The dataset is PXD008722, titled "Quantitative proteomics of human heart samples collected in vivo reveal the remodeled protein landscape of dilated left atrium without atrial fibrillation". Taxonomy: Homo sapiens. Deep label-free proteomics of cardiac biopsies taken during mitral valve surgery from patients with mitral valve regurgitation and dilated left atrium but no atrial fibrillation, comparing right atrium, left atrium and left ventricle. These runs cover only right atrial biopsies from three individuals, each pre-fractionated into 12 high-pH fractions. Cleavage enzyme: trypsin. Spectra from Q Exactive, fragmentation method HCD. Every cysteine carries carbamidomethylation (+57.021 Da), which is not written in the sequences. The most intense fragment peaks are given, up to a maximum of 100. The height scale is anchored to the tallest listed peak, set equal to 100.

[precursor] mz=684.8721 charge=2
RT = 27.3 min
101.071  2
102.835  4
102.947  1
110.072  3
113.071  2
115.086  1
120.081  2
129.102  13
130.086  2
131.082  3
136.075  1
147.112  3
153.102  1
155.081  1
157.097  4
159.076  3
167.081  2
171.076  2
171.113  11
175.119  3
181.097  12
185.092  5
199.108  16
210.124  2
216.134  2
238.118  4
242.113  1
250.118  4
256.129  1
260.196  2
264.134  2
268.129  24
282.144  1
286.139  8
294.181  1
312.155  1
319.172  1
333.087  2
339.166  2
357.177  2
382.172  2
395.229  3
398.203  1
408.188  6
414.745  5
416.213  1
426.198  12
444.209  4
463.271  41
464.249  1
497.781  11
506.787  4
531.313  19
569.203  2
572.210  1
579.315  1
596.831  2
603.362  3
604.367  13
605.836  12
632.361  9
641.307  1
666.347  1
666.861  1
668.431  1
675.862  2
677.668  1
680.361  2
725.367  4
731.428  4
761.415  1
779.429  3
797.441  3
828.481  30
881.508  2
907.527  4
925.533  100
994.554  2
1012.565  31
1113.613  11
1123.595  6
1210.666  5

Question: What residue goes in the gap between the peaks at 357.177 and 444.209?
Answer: Gap 87.032: serine (S), residue mass 87.032.

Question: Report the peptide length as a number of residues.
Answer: 14 residues long.

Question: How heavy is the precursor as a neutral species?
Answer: By the relation M = (m/z − 1.00728) × 2, M is 1367.730 Da.

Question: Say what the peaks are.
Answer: 147.11 = y1, 260.20 = y2, 531.31 = y5, 632.36 = y6, 731.43 = y7, 828.48 = y8, 414.75 = y8(2+), 925.53 = y9, 463.27 = y9(2+), 1012.57 = y10, 506.79 = y10(2+), 1113.61 = y11, 1210.67 = y12, 605.84 = y12(2+), 159.08 = b2, 256.13 = b3, 357.18 = b4, 444.21 = b5, 129.10 = y1-H2O, 130.09 = y1-NH3, 907.53 = y9-H2O, 994.55 = y10-H2O, 497.78 = y10-H2O(2+), 596.83 = y12-H2O(2+), 238.12 = b3-H2O, 339.17 = b4-H2O, 426.20 = b5-H2O, 131.08 = a2, 416.21 = a5, 675.86 = precursor-H2O(2+), 157.10 = int. SP-CO, 167.08 = int. SP-H2O, 171.11 = int. TP-CO, 181.10 = int. TP-H2O, 185.09 = int. SP, 199.11 = int. TP, 264.13 = int. SPP-H2O, 268.13 = int. PTS-H2O, 282.14 = int. SPP, 286.14 = int. PTS, 294.18 = int. PPV, 395.23 = int. PPVT, 579.32 = int. PTSPPV

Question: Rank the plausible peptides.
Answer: GTPTSPPVTPSSLK - 99%

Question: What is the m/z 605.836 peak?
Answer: m/z 605.836 = y12(2+); the last 12 residues (PTSPPVTPSSLK), charge 2+.

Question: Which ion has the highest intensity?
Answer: What appears at m/z 925.533 is y9, namely the last 9 residues (PPVTPSSLK), charge 1+.

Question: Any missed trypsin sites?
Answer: Count: 0.